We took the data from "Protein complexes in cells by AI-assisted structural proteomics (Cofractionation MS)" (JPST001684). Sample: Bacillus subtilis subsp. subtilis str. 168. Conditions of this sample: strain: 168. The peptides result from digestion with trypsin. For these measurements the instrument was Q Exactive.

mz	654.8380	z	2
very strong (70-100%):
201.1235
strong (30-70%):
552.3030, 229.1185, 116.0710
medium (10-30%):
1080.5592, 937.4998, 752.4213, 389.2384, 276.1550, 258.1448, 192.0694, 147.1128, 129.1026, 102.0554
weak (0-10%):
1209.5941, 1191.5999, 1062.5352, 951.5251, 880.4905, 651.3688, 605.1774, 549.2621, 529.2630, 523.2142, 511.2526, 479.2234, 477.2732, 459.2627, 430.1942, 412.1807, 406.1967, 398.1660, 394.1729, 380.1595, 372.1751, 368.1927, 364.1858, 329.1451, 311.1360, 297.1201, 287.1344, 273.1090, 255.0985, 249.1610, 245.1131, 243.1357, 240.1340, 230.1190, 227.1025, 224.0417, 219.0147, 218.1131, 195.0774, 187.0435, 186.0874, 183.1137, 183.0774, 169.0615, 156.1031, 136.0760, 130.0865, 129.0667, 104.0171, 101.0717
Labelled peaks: y1 +K = 147.11, y2 +E = 276.16, y3 +I = 389.24, y4 +Y = 552.30, y5 +V = 651.37, y6 +T = 752.42, y7 +Q = 880.49, y8 +G = 937.50, y9 +E[Methyl] = 1080.56, y10 +E = 1209.59, b2 +VE = 229.12, b3 +E[Methyl] = 372.18, y1-H2O = 129.10, y1-NH3 = 130.09, y2-H2O = 258.14, y9-H2O = 1062.54, y10-H2O = 1191.60, a2 = 201.12, internal-GQ = 186.09, internal-IE = 243.14, internal-EE[Methyl]-CO = 245.11, internal-EE[Methyl]-H2O = 255.10, internal-EE[Methyl] = 273.11, internal-GQT = 287.13, internal-E[Methyl]GQ-H2O = 311.14, internal-E[Methyl]GQ = 329.15, internal-TVY = 364.19, internal-YIE = 406.20, internal-E[Methyl]GQT = 430.19, internal-TVYI = 477.27, Q immonium = 101.07, E immonium = 102.06, Y immonium = 136.08
Sequence: VEE[Methyl]GQTVYIEK, 0.90
PTMs: methylation on E3 | Theoretical neutral mass: 1307.6609 Da | Explained intensity: 76% | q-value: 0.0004 | Organism: Bacillus subtilis